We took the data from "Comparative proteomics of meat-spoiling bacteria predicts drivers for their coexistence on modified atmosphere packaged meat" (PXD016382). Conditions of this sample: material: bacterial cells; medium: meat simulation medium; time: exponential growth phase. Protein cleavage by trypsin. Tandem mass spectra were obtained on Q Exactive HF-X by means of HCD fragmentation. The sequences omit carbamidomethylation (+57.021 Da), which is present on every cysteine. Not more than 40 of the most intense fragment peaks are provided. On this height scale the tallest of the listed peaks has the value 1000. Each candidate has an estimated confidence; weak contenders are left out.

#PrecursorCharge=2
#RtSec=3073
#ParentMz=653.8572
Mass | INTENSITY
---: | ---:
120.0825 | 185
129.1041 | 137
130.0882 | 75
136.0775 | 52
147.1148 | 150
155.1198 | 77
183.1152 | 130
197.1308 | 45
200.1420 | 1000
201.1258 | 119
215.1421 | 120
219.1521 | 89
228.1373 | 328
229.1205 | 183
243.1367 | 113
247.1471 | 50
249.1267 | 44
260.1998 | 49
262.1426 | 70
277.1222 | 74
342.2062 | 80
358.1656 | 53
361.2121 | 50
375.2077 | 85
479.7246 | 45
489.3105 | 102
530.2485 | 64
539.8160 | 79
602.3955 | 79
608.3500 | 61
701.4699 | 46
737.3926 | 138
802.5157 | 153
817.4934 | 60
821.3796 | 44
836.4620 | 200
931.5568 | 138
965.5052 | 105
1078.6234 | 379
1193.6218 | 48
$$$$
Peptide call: LDLEVEANYIK
Confidence in the match: 0.99
Intensity explained: 28%
Source protein: Methionine--tRNA ligase (metG, A0AAW9JS14)
Protein positions: 522-532
Species: Carnobacterium maltaromaticum
Observed mass: 1305.700 Da
Stretches of unproven order: A7-Y9
Peak identities:
147.1148  y1 +K
260.1998  y2 +I
608.3500  y5 +ANY
737.3926  y6 +E
836.4620  y7 +V
965.5052  y8 +E
1193.6218  y10 +DL
229.1205  b2 +LD
342.2062  b3 +L
129.1041  y1-H2O
130.0882  y1-NH3
201.1258  a2
358.1656  internal DLE
136.0775  immonium Y
Likely co-fragmented peptide: NIFETVIKVDK (2+, m/z 653.39): b2 228.1373, y2 262.1426, y3 361.2121, b3 375.2077, y4 489.3105, y5 602.3955, y7 802.5157, y8 931.5568, y9 1078.6234